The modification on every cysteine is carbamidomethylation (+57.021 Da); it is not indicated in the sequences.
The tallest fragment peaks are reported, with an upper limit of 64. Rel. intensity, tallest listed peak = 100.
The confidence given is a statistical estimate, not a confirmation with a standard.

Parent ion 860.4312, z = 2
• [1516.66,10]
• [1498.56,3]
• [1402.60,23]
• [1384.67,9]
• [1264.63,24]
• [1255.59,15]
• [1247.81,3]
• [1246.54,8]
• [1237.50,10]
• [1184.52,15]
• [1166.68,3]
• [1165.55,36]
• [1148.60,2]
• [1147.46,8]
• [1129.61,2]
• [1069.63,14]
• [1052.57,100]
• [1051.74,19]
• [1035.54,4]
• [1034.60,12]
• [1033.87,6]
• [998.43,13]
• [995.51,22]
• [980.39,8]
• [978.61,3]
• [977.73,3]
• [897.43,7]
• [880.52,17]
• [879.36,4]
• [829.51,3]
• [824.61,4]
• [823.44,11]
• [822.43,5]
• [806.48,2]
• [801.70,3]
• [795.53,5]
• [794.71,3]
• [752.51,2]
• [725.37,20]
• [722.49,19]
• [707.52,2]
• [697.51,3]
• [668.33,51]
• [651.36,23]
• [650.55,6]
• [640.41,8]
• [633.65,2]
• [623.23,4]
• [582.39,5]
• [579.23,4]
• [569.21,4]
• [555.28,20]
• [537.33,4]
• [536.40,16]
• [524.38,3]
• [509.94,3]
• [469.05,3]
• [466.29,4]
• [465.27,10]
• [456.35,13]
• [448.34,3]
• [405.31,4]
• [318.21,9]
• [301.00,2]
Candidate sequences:
1. GLDAVVLGDGTADAFNGK (very high, 99%)
Modifications: none
Theoretical neutral mass: 1718.8475 Da
Bond coverage: 12 of 17
From protein: 23S rRNA (guanosine(2553)-2'-O)-methyltransferase RlmP (rlmP, P94538)
Protein positions: 129-146
Organism: Bacillus subtilis
Residues the ladder does not order: G1-V5, G17-K18
Peaks accounted for: y3 318.21 | y4-17 448.34 | b5 456.35 | y4 465.27 | y4 13C 466.29 | y5 536.40 | b6 555.28 | a7 640.41 | b7-18 650.55 | y6 651.36 | b7 668.33 | a8 697.51 | b8-18 707.52 | y7 722.49 | b8 725.37 | y8-17 806.48 | b9-18 822.43 | y8 823.44 | y8 13C 824.61 | b10-18 879.36 | y9 880.52 | b10 897.43 | b11-18 980.39 | y10 995.51 | b11 998.43 | y11-18 1034.60 | b12-18 1051.74 | y11 1052.57 | b12 1069.63 | y12-18 1147.46 | y12 1165.55 | b13 1184.52 | b14-18 1237.50 | y13-18 1246.54 | b14 1255.59 | y13 1264.63 | b15-18 1384.67 | b15 1402.60 | b16 1516.66

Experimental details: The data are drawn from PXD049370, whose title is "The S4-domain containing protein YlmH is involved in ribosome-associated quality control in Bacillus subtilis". Sample origin: Bacillus subtilis subsp. subtilis str. 168. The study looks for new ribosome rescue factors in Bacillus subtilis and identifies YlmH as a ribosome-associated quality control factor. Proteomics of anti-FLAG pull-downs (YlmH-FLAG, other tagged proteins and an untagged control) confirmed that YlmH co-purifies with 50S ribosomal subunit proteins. Sample conditions: strain: 168; material: cells; medium: LB; extract: anti-FLAG affinity pull-down, in-gel tryptic digest. Protein digestion was performed with trypsin. Acquisition was done on Q Exactive Plus. Fragment masses are of low resolution, good to about 0.5 m/z.